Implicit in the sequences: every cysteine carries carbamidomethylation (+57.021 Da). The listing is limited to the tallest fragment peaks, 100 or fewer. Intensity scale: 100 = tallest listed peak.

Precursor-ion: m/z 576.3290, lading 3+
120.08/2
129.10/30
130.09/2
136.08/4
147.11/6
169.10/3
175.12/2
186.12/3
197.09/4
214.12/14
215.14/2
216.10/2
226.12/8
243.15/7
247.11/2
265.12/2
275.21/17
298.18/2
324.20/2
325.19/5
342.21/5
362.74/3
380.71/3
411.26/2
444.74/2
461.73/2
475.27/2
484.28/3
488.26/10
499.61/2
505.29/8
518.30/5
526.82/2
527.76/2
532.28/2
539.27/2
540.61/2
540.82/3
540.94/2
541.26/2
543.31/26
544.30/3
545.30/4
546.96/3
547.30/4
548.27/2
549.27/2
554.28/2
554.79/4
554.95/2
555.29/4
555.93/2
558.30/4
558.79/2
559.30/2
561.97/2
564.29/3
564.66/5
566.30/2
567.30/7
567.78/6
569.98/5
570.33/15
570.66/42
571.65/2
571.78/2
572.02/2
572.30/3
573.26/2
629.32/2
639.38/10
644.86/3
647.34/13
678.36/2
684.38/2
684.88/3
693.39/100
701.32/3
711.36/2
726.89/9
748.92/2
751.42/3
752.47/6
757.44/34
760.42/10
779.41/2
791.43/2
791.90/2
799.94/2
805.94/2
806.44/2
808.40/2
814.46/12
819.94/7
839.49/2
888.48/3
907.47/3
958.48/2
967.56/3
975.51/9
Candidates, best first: {"VNKPSLISQLEQDKK": "99%"}
Modified residues: none
Formula: C75H131N21O25
Theoretical neutral mass: 1725.9625 Da
Precursor mass error: +1.5 ppm
Explained intensity: 74%
Bond coverage: 12 of 14
Peak annotations:
  693.39 y12^2
  570.66 prec-17^3
  757.44 y13^2
  129.10 y1-18
  543.31 y14^3
  275.21 y2
  570.33 prec-18^3
  214.12 b2
  647.34 y5
  814.46 y14^2
  488.26 y8^2
  760.42 y6
  639.38 b6
  726.89 b13^2
  975.51 y8
  505.29 y13^3
  243.15 int. NK
  752.47 b7
  147.11 y1
  342.21 b3
  325.19 b3-17
  518.30 y4
  197.09 b2-17
  967.56 b9
  684.88 y12-17^2
  888.48 y7
  380.71 y6^2
  186.12 a2
  644.86 y11^2
  540.82 b10^2
  216.10 int. SQ
  298.18 int. PSL
  411.26 int. PSLI
  475.27 b9-18^2
  629.32 y5-18
  324.20 b3-18
  684.38 y12-18^2
  130.09 y1-17
  444.74 y7^2
  748.92 y13-17^2
  806.44 y14-17^2 13C
  839.49 b8
  958.48 y8-17
  805.94 y14-17^2

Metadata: Recorded for this sample: run type: standard. The peptide ions were fragmented by HCD. The peptides are synthetic standards.